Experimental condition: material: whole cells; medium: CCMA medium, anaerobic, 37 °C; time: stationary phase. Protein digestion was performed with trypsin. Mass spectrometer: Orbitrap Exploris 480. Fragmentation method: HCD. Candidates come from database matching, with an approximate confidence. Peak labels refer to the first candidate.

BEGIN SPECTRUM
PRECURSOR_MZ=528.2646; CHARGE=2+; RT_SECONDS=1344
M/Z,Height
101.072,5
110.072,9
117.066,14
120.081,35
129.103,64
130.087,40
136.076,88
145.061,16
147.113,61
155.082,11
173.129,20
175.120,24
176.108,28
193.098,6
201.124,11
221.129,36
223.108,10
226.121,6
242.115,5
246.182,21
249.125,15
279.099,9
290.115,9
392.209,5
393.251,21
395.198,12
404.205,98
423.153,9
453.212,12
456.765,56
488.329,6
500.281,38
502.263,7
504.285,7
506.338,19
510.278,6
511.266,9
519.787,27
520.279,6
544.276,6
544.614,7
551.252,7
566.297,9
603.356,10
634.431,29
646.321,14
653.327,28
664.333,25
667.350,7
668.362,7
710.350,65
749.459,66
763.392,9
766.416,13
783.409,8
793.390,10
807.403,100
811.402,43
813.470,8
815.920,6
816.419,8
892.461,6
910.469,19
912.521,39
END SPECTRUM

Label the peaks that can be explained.
120.081 = immonium F; 136.076 = immonium Y; 175.120 = y1; 221.129 = a2; 242.115 = internal-PGS; 249.125 = b2; 395.198 = y7-H2O++; 404.205 = y7++; 453.212 = y3; 566.297 = y4; 653.327 = y5; 710.350 = y6; 807.403 = y7

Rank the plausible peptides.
{"FTPGSLYDR": "99%"}

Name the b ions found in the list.
b2.

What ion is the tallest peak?
The ion observed at m/z 807.403 is y7. It represents the last 7 residues (PGSLYDR), charge 1+.

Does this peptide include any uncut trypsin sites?
It has none.

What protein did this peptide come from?
endopeptidase La (DVU_1893, Q72AU7, Nitratidesulfovibrio vulgaris), residues 778 to 786.